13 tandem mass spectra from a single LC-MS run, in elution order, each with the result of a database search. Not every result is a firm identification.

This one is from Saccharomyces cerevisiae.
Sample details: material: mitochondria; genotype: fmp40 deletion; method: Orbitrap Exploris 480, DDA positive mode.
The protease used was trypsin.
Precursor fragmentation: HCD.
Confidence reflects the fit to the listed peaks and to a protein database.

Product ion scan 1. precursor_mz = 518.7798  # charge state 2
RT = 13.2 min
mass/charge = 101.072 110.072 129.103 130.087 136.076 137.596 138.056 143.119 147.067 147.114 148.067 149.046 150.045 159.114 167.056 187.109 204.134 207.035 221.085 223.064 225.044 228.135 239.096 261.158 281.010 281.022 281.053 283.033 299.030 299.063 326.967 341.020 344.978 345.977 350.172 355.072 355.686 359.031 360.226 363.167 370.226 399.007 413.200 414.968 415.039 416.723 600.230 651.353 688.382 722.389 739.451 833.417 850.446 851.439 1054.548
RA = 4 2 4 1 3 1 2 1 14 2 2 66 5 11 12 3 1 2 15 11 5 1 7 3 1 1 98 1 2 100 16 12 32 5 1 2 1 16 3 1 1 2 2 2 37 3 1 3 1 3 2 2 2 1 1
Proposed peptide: SVQAYQVGGK
Chance of being right: 90%
Elemental formula: C45H73N13O15; Error: +9.8 ppm; Bond coverage: 7 of 9; From protein: Genetic interactor of prohibitins 3, mitochondrial (GEP3, Q08622); Species: Saccharomyces cerevisiae
Peak annotations: 101.072 = imm. Q; 129.103 = y1-H2O; 130.087 = y1-NH3; 136.076 = imm. Y; 147.114 = y1; 159.114 = a2; 187.109 = b2; 204.134 = y2; 261.158 = y3; 360.226 = y4; 651.353 = y6; 722.389 = y7; 833.417 = b8; 850.446 = y8

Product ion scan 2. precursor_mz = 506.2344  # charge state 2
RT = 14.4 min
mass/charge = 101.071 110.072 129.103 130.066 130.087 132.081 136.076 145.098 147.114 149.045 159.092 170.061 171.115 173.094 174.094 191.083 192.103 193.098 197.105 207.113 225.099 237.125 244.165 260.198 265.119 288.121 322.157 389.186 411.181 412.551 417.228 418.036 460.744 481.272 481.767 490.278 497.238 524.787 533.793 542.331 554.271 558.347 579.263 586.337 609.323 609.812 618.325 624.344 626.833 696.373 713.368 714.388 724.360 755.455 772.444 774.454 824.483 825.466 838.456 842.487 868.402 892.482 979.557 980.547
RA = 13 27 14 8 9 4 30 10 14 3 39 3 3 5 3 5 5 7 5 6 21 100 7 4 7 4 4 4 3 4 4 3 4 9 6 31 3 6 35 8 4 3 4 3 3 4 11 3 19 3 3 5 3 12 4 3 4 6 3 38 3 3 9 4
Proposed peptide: SFPTAGEM(+15.99)R
Chance of being right: 90%
Elemental formula: C42H66N12O15S; Error: +5.1 ppm; Bond coverage: 3 of 8; From protein: Putative mitochondrial carrier protein PET8 (PET8, P38921); Species: Saccharomyces cerevisiae
Peak annotations: 207.113 = a2; 322.157 = y2; 389.186 = y7(2+); 579.263 = y5

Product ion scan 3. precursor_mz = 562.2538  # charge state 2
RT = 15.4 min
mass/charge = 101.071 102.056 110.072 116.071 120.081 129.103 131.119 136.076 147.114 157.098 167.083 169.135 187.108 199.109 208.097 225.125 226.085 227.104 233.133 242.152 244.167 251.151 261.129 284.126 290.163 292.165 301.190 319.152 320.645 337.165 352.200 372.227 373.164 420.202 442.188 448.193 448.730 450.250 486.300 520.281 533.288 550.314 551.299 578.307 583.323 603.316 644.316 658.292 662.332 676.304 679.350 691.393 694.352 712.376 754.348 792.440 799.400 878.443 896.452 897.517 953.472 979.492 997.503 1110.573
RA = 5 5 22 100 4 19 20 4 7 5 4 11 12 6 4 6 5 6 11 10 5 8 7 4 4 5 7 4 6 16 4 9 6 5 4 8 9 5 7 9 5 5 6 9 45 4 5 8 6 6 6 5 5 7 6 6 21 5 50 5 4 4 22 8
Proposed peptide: M(+15.99)ISGPSSSSSAP
Chance of being right: 90%
Elemental formula: C44H74N12O20S; Error: +6.0 ppm; Bond coverage: 4 of 11; From protein: Holocytochrome-c synthase (CYC3, P06182); Species: Saccharomyces cerevisiae
Peak annotations: 116.071 = y1; 187.108 = y2; 233.133 = a2; 261.129 = b2; 658.292 = b7-H2O; 676.304 = b7

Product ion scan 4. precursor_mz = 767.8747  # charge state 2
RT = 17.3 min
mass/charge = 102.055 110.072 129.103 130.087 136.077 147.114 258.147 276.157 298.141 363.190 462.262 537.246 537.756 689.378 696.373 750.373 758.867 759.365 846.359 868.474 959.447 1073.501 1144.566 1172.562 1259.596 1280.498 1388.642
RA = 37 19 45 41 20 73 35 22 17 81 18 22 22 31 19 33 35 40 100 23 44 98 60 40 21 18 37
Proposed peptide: SGSDREVDINVSEK
Chance of being right: 90%
Elemental formula: C61H103N19O27; Error: +5.1 ppm; Bond coverage: 6 of 13; From protein: Large ribosomal subunit protein uL23m (MRP20, P32387); Species: Saccharomyces cerevisiae
Peak annotations: 102.055 = imm. E; 129.103 = y1-H2O; 130.087 = y1-NH3; 147.114 = y1; 258.147 = y2-H2O; 276.157 = y2; 363.190 = y3; 462.262 = y4; 537.246 = b10(2+); 689.378 = y6; 758.867 = prec-H2O(2+); 759.365 = prec-NH3(2+); 846.359 = b8; 959.447 = b9; 1073.501 = b10; 1144.566 = a11; 1172.562 = b11; 1259.596 = b12; 1388.642 = b13

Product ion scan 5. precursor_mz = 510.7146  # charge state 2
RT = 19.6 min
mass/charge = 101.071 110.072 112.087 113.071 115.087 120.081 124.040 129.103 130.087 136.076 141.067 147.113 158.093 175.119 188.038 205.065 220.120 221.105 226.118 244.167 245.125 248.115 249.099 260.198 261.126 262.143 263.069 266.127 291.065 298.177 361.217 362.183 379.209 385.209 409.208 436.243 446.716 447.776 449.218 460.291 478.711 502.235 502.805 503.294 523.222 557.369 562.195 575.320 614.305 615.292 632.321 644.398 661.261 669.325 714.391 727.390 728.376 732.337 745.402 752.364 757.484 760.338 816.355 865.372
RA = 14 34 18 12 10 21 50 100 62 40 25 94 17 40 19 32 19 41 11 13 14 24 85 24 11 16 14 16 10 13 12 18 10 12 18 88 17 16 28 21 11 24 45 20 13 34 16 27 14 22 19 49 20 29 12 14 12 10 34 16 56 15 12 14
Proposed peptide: GM(+15.99)M(+15.99)PYFDK
Chance of being right: 99%
Elemental formula: C45H65N9O14S2; Error: +5.3 ppm; Bond coverage: 5 of 7; From protein: Large ribosomal subunit protein uL3m (MRPL9, P31334); Species: Saccharomyces cerevisiae
Peak annotations: 120.081 = imm. F; 129.103 = y1-H2O; 130.087 = y1-NH3; 136.076 = imm. Y; 141.067 = b2-CH4SO; 147.113 = y1; 205.065 = b2; 262.143 = y2; 409.208 = y3; 478.711 = prec-CH4SO(2+); 669.325 = y5; 752.364 = y6-CH4SO; 816.355 = y6

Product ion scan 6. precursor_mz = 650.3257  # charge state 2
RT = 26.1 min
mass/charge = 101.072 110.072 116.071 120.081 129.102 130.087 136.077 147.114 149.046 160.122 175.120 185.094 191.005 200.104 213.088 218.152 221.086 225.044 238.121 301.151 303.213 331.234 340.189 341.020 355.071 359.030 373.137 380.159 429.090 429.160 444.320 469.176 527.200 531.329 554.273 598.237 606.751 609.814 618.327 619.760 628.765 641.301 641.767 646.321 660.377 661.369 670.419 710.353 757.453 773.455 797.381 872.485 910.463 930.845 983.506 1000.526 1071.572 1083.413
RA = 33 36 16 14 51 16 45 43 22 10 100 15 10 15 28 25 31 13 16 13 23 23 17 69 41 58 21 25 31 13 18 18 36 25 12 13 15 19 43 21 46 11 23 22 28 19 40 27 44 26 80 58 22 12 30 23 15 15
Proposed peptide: (-17.03)-QGPNM(+15.99)LEIDRK
Chance of being right: 90%
Elemental formula: C54H90N16O19S; Error: +6.1 ppm; Bond coverage: 6 of 10; From protein: Large ribosomal subunit protein mL38 (MRPL35, Q06678); Species: Saccharomyces cerevisiae
Peak annotations: 101.072 = imm. Q; 129.102 = y1-H2O; 130.087 = y1-NH3; 147.114 = y1; 238.121 = a3; 303.213 = y2; 380.159 = b4; 527.200 = b5; 531.329 = y4; 618.327 = prec-CH4SO(2+); 660.377 = y5; 773.455 = y6

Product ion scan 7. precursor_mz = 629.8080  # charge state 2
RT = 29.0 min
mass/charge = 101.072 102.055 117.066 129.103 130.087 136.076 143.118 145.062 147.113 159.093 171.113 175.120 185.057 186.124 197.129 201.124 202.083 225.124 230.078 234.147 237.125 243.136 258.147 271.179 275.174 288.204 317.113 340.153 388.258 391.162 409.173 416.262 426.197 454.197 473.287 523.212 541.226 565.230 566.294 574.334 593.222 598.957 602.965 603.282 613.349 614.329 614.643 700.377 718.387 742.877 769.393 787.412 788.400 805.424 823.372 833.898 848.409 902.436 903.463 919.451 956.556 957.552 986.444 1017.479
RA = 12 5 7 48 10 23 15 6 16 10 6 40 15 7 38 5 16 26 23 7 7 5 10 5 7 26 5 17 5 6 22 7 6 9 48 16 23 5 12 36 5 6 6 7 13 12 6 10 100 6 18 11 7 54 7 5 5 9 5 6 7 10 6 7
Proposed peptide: (-17.03)-QLDNSSGTGQLR
Chance of being right: 99%
Elemental formula: C50H83N17O21; Error: +5.2 ppm; Bond coverage: 9 of 11; From protein: Probable electron transfer flavoprotein-ubiquinone oxidoreductase, mitochondrial (CIR2, Q08822); Species: Saccharomyces cerevisiae
Peak annotations: 101.072 = imm. Q; 117.066 = internal SG-CO; 145.062 = internal SG; 175.120 = y1; 197.129 = a2; 202.083 = internal NS; 225.124 = b2; 230.078 = internal DN; 271.179 = y2-NH3; 288.204 = y2; 317.113 = internal DNS; 340.153 = b3; 416.262 = y3; 426.197 = a4; 454.197 = b4; 473.287 = y4; 523.212 = b5-H2O; 541.226 = b5; 574.334 = y5; 613.349 = y6-H2O; 614.329 = y6-NH3; 700.377 = y7-H2O; 718.387 = y7; 787.412 = y8-H2O; 788.400 = y8-NH3; 805.424 = y8; 902.436 = y9-NH3; 919.451 = y9; 1017.479 = y10-NH3

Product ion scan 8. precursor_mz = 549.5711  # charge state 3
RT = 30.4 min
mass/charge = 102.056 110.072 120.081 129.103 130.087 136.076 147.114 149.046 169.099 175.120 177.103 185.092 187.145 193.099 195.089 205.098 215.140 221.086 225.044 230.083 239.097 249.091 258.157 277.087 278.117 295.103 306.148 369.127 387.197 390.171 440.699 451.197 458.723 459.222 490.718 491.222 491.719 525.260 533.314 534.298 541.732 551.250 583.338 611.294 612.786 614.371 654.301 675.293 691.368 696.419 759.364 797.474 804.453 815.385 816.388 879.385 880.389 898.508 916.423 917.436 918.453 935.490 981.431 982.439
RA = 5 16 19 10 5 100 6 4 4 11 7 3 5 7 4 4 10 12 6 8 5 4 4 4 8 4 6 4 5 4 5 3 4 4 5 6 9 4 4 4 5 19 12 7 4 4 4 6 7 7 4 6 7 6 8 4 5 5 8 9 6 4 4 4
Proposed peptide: GGYM(+15.99)ELTGFSHEM(+15.99)R
Chance of being right: 90%
Elemental formula: C69H103N19O24S2; Error: +3.0 ppm; Bond coverage: 6 of 13; From protein: Alanine aminotransferase, mitochondrial (ALT1, P52893); Species: Saccharomyces cerevisiae
Peak annotations: 102.056 = imm. E; 110.072 = imm. H; 120.081 = imm. F; 136.076 = imm. Y; 175.120 = y1; 258.157 = y2-CH4SO; 278.117 = b3; 306.148 = internal TGF; 390.171 = internal M(+15.99)EL; 451.197 = y3; 458.723 = y8-CH4SO(2+); 459.222 = y8-CH4SO(2+) M+1; 490.718 = y8(2+); 491.222 = internal M(+15.99)ELT; 611.294 = y5-CH4SO; 675.293 = y5; 815.385 = y7-CH4SO; 879.385 = y7

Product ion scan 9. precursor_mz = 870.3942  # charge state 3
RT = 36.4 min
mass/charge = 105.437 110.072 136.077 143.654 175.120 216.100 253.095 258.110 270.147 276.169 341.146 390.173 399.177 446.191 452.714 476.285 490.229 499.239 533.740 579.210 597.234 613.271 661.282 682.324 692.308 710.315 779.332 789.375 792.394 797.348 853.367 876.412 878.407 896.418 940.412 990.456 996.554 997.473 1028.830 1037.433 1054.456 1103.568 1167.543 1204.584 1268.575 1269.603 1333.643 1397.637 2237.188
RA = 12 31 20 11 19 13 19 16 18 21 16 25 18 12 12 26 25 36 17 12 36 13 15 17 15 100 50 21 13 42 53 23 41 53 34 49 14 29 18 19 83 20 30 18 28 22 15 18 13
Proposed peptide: HDEGSAISVTSQETLNSDM(+15.99)DSLTR
Chance of being right: 99%
Elemental formula: C103H169N31O46S; Error: +1.9 ppm; Bond coverage: 15 of 23; From protein: Nuclear control of ATPase protein 2 (NCA2, Q12374); Species: Saccharomyces cerevisiae
Peak annotations: 110.072 = imm. H; 175.120 = y1; 216.100 = internal SQ; 253.095 = b2; 258.110 = internal QE; 276.169 = y2; 390.173 = b8-H2O(2+); 399.177 = b8(2+); 446.191 = internal TSQE; 476.285 = y4; 490.229 = b10-H2O(2+); 499.239 = b10(2+); 533.740 = b11-H2O(2+); 579.210 = b6-H2O; 597.234 = b6; 682.324 = a7; 692.308 = b7-H2O; 710.315 = b7; 779.332 = b8-H2O; 789.375 = y7-CH4SO; 797.348 = b8; 853.367 = y7; 876.412 = y8-CH4SO; 878.407 = b9-H2O; 896.418 = b9; 940.412 = y8; 990.456 = y9-CH4SO; 997.473 = b10; 1037.433 = y9-NH3; 1054.456 = y9; 1167.543 = y10; 1204.584 = y11-CH4SO; 1268.575 = y11; 1397.637 = y12

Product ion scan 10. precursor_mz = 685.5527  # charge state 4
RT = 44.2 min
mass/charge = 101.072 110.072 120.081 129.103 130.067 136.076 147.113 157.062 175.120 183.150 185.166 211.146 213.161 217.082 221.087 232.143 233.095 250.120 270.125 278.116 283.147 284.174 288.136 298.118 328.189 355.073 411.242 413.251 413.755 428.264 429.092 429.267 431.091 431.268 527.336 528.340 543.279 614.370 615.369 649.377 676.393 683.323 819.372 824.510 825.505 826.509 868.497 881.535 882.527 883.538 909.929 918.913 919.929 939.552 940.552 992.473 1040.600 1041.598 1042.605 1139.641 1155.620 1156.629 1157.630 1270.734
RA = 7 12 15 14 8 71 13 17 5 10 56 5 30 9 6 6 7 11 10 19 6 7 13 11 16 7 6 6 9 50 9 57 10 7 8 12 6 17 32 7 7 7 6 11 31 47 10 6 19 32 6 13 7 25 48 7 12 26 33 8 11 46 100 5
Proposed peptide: EWYNYFAQASHTDDSTDSHTVHK
Chance of being right: 60%
Also possible: none of these (confidence 40%)
Peak annotations: 101.072 = imm. Q; 110.072 = imm. H; 120.081 = imm. F; 129.103 = y1-H2O; 136.076 = imm. Y; 147.113 = y1; 284.174 = y2; 288.136 = a2; 298.118 = b2-H2O; 819.372 = y15(2+); 918.913 = y17(2+)

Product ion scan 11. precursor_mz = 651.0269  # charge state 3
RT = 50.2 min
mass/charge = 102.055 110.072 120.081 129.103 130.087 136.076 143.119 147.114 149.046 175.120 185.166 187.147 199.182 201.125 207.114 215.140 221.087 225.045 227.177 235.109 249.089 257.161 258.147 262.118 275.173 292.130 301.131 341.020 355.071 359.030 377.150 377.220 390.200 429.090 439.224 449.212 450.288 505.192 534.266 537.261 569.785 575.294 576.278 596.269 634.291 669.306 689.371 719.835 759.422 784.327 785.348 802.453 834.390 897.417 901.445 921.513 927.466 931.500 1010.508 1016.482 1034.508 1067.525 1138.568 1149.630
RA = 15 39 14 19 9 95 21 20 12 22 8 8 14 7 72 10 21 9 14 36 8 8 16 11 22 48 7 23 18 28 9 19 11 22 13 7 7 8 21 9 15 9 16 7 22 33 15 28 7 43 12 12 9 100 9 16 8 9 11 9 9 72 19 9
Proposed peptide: ILVHTIEDVELIHYEK
Chance of being right: 99%
Elemental formula: C90H143N21O27; Error: +6.5 ppm; Bond coverage: 8 of 15; From protein: Uncharacterized protein YGR053C (YGR053C, P53234); Species: Saccharomyces cerevisiae
Peak annotations: 102.055 = imm. E; 110.072 = imm. H; 129.103 = y1-H2O; 130.087 = y1-NH3; 136.076 = imm. Y; 147.114 = y1; 199.182 = a2; 227.177 = b2; 258.147 = y2-H2O; 439.224 = y3; 576.278 = y4; 689.371 = y5; 802.453 = y6; 921.513 = b8; 931.500 = y7; 1149.630 = b10

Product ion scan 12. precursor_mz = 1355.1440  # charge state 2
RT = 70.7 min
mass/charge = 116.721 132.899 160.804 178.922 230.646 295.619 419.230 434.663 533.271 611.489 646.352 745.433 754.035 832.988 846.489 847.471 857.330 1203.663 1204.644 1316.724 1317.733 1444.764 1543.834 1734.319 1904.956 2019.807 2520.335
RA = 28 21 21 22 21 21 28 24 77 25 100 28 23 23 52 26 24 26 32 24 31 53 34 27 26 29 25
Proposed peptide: LSNEDADEYEVQLEDITVLNASNK
Chance of being right: 90%
Elemental formula: C114H181N29O47; Error: +2.6 ppm; Bond coverage: 8 of 23; From protein: Aspartate--tRNA ligase, mitochondrial (MSD1, P15179); Species: Saccharomyces cerevisiae
Peak annotations: 419.230 = y4; 533.271 = y5; 646.352 = y6; 745.433 = y7; 846.489 = y8; 857.330 = b8-NH3; 1316.724 = y12; 1317.733 = y12 M+1; 1444.764 = y13; 1543.834 = y14

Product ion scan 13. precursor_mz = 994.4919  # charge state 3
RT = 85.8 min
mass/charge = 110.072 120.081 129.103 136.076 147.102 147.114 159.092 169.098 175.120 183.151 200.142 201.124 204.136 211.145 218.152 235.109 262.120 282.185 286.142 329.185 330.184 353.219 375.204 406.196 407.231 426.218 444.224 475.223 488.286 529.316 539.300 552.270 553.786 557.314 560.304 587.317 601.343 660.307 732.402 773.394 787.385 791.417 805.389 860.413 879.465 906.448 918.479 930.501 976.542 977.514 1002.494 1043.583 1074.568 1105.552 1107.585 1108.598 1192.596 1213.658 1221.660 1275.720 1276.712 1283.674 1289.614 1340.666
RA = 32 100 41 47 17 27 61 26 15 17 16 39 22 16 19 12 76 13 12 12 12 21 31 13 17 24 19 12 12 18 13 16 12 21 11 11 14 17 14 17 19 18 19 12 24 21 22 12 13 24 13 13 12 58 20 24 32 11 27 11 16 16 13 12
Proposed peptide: FNILLDDVSITYM(+15.99)TFSPEFTNAVEAK
Chance of being right: 90%
Elemental formula: C136H205N29O44S; Error: +4.1 ppm; Bond coverage: 10 of 25; From protein: Prohibitin-2 (PHB2, P50085); Species: Saccharomyces cerevisiae
Peak annotations: 120.081 = imm. F; 129.103 = y1-H2O; 136.076 = imm. Y; 147.114 = y1; 200.142 = y2-H2O; 201.124 = y2-NH3; 218.152 = y2; 262.120 = b2; 329.185 = y3-H2O; 375.204 = b3; 475.223 = internal PEFT; 488.286 = b4; 660.307 = internal PEFTNA; 732.402 = y7; 879.465 = y8; 930.501 = b8; 1105.552 = y10; 1192.596 = y11; 1213.658 = b11-H2O